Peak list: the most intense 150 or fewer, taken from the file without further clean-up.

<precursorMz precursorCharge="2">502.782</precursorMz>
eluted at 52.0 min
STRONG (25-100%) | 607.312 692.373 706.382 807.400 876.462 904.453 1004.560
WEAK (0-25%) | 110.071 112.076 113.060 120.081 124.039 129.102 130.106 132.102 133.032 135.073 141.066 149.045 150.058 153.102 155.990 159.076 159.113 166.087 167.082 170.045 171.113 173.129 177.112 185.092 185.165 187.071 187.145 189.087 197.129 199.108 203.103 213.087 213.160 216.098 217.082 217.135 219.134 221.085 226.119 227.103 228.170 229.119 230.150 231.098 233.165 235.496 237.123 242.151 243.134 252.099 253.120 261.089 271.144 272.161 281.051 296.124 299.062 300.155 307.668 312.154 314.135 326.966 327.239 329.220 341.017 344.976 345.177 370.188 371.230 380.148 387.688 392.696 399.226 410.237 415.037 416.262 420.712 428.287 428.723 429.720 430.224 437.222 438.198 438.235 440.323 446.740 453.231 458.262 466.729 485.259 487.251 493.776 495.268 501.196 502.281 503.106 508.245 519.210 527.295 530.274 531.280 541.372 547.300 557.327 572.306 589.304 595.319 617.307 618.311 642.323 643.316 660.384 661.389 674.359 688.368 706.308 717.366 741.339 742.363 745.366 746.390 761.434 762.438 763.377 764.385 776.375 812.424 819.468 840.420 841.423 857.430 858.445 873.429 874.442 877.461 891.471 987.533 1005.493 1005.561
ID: KDTLMQRL - 0.90
Modifications: none | Formula: C42H77N13O13S | Matched intensity: 20% | Backbone bonds with an ion: 7 of 7 | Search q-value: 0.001 | Protein's organism: Homo sapiens | Observed mass: 1003.549 Da
Explained peaks:
m/z 132.102: y1
m/z 226.119: b2-H2O
m/z 227.103: b2-NH3
m/z 345.177: b3
m/z 416.262: y3
m/z 428.723: b7-NH3++
m/z 430.224: y7-NH3++
m/z 458.262: b4
m/z 493.776: precursor-H2O++
m/z 530.274: y4-NH3
m/z 531.280: y4-NH3 M+1
m/z 547.300: y4
m/z 589.304: b5
m/z 660.384: y5
m/z 661.389: y5 M+1
m/z 717.366: b6
m/z 761.434: y6
m/z 762.438: y6 M+1
m/z 858.445: y7-H2O
m/z 876.462: y7
m/z 877.461: y7 M+1
m/z 1004.560: precursor
m/z 1005.561: precursor M+1

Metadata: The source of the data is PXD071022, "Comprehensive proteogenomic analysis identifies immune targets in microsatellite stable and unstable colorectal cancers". The specimen is from Homo sapiens. Sample details: material: primary tumor tissue (large intestine); clinical group: colorectal adenocarcinoma; extract: HLA class I peptides (W6/32 immunoprecipitation). No enzymatic digestion preceded the measurement of these peptides. Source instrument: Orbitrap Ascend.